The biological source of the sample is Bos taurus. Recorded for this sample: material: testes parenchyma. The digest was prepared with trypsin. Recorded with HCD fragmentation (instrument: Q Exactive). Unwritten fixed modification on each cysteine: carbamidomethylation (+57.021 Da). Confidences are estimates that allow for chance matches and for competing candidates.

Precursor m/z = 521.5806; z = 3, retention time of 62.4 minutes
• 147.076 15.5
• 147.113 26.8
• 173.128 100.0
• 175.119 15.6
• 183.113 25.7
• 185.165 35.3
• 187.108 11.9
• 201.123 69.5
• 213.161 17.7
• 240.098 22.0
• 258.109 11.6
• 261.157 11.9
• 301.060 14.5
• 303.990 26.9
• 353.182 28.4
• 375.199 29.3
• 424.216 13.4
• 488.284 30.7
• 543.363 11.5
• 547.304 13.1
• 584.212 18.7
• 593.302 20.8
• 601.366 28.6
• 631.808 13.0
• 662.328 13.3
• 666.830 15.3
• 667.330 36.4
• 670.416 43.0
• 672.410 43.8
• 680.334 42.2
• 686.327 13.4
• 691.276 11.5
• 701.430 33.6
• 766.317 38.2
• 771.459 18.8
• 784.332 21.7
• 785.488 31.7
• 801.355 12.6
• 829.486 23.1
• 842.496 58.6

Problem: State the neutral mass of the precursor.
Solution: Take the m/z, subtract 1.00728, multiply what remains by 3, and you get 1561.720 Da.

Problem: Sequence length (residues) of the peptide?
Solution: The peptide has 14 residues.

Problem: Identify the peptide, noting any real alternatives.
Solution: DMEHALSVSAFNNK
Est. probability: 99%
Also possible: none found

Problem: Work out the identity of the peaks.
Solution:
| m/z | ion |
|---|---|
| 147.11 | y1 |
| 261.16 | y2 |
| 375.20 | y3 |
| 593.30 | y5 |
| 680.33 | y6 |
| 584.21 | b5 |
| 784.33 | b7 |
| 662.33 | y6-H2O |
| 766.32 | b7-H2O |

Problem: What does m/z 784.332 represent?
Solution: At m/z 784.332: b7, corresponding to the first 7 residues (DMEHALS), charge 1+.

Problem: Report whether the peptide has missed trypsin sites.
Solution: There are none.